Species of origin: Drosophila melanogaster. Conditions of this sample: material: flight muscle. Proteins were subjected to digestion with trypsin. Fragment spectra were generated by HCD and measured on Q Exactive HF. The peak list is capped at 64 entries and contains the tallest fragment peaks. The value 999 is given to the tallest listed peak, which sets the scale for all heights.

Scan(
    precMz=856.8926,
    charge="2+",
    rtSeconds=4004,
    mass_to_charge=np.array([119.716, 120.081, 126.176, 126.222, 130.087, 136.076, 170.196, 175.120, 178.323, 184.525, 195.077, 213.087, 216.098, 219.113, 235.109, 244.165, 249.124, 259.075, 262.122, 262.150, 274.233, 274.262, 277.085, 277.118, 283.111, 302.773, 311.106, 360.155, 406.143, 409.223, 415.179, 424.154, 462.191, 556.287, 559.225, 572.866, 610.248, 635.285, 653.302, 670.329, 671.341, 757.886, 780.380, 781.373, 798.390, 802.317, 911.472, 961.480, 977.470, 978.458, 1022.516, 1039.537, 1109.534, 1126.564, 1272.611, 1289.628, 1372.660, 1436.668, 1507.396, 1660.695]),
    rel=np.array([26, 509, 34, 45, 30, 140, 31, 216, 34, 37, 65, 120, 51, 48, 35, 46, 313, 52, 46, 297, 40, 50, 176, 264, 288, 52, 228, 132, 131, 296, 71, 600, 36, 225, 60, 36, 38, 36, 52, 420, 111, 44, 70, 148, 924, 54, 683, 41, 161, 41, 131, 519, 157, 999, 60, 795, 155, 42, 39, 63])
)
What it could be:
  FEM(+15.99)YSQIQNFFSR (almost certain, 99%)
Modified residues: oxidation on M3; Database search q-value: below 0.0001; Organism: Drosophila melanogaster; Order taken from the database: F1-E2
Fragment matches: imm. F (120.081); imm. Y (136.076); y1 (175.120); internal-SQ (216.098); internal-FS (235.109); a2 (249.124); internal-EM(+15.99)-H2O (259.075); y2 (262.150); internal-EM(+15.99) (277.085); b2 (277.118); internal-M(+15.99)Y-CO (283.111); internal-M(+15.99)Y (311.106); b3-CH4SO (360.155); b3-H2O (406.143); y3 (409.223); b3 (424.154); y4 (556.287); b5-CH4SO (610.248); y5-NH3 (653.302); y5 (670.329); y6-H2O (780.380); y6-NH3 (781.373); y6 (798.390); b6 (802.317); y7 (911.472); y8-NH3 (1022.516); y8 (1039.537); y9-NH3 (1109.534); y9 (1126.564); y10-NH3 (1272.611); y10 (1289.628); y11-CH4SO (1372.660); y11 (1436.668)